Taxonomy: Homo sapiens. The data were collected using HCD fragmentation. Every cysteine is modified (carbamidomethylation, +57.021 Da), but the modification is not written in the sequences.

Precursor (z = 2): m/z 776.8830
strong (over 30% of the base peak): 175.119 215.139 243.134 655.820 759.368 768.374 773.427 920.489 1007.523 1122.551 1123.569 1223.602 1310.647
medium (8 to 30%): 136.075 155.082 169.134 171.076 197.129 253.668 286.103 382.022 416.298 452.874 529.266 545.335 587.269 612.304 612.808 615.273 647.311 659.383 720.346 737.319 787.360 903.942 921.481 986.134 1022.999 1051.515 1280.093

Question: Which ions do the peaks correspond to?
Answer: y1 +R (175.119) | y3 +LK (416.298) | y4 +E (545.335) | y5 +N (659.383) | y6 +N (773.427) | y7 +F (920.489) | y8 +S (1007.523) | y9 +D (1122.551) | y10 +T (1223.602) | y10++ (612.304) | y11 +S (1310.647) | y11++ (655.820) | y12++ +E (720.346) | b2 +LE (243.134) | y11-NH3++ (647.311) | a2 (215.139) | precursor-NH3++ (768.374) | y10++ isotope (612.808)

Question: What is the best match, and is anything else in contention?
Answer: LESTDSFNNELKR
Confidence: 0.99